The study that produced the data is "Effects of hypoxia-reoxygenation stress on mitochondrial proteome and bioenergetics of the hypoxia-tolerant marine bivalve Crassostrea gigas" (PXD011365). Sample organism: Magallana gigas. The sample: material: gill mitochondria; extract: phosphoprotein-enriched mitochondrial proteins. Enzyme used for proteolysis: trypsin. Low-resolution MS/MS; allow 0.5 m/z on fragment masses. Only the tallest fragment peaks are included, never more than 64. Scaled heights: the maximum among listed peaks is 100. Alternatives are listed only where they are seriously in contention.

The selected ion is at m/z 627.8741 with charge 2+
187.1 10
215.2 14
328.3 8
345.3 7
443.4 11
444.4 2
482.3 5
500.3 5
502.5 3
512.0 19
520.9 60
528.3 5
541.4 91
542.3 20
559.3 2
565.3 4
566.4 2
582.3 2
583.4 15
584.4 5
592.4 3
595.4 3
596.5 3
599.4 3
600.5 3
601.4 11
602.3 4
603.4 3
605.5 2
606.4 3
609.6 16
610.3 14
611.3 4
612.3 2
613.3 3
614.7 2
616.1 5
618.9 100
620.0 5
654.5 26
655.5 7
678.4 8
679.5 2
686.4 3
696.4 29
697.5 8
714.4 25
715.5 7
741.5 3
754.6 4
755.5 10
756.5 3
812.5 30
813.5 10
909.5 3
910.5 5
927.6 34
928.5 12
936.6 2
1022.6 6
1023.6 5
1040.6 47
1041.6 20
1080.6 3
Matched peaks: 618.9 -> precursor-H2O^2 | 541.4 -> y5 | 520.9 -> y10^2 | 1040.6 -> y10 | 927.6 -> y9 | 812.5 -> y8 | 696.4 -> b7-H2O | 654.5 -> y6 | 714.4 -> b7 | 1041.6 -> y10 isotope | 542.3 -> y5 isotope | 512.0 -> y10-H2O^2 | 583.4 -> b6-H2O | 215.2 -> b2 | 928.5 -> y9 isotope | 443.4 -> b4 | 601.4 -> b6 | 755.5 -> y7 | 187.1 -> a2 | 813.5 -> y8 isotope | 697.5 -> b7-H2O isotope | 345.3 -> y3 | 715.5 -> b7 isotope | 655.5 -> y6 isotope | 1022.6 -> y10-H2O | 500.3 -> b5 | 584.4 -> b6-H2O isotope | 482.3 -> b5-H2O | 602.3 -> b6 isotope | 909.5 -> y9-H2O | 756.5 -> y7 isotope | 1080.6 -> b11 | 686.4 -> a7
Peptide candidates: {"TILDGTLPVGLR": "99%"}
Modified residues: none
Monoisotopic mass: 1253.7343 Da
Share of listed intensity explained: 83%
Backbone bonds with an ion: 8 of 11
Observed mass: 1253.734 Da